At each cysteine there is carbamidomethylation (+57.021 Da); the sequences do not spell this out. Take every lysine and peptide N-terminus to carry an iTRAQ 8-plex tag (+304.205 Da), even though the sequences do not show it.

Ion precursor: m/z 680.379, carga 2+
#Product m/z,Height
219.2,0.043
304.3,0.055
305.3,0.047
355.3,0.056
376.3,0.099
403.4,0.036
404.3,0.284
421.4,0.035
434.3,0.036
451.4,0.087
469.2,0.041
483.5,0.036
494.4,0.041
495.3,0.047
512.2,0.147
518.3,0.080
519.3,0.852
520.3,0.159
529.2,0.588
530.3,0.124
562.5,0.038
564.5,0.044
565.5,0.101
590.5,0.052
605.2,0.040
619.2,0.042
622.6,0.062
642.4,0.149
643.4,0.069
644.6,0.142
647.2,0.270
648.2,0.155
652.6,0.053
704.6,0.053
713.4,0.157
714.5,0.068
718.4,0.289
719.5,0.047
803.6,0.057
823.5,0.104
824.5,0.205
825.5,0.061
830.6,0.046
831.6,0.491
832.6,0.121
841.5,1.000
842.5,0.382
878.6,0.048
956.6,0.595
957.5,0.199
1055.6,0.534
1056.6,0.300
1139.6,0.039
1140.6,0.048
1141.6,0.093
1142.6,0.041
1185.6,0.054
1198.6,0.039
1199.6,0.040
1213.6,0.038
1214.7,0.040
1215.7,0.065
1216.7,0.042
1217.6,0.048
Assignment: VDQALPQER [0.99]
Modifications: only the fixed ones
Formula: C51[13C]7H98N17[15N]O19
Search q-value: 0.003
Protein match: Disco-interacting protein 2 homolog C (Dip2c, D3ZZB0)
Protein positions: 110-118
Residues the ladder does not order: P6-Q7
What each peak is:
y_2 304.3
a_1 376.3
b_1 404.3
y_7^2 421.4
y_4-NH3 512.2
b_2 519.3
b_2 13C 520.3
y_4 529.2
y_4 13C 530.3
y_5 642.4
y_5 13C 643.4
b_3 647.2
y_6 713.4
y_6 13C 714.5
b_4 718.4
b_4 13C 719.5
a_5 803.6
y_7-H2O 823.5
y_7-NH3 824.5
y_7-NH3 13C 825.5
b_5 831.6
b_5 13C 832.6
y_7 841.5
y_7 13C 842.5
y_8 956.6
y_8 13C 957.5
b_8 1185.6

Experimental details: Sample source (organism): Rattus rattus. Cleaved with trypsin. The spectra come from LTQ Orbitrap Velos, and fragmentation was by CID. Fragment tolerance: 0.5 m/z.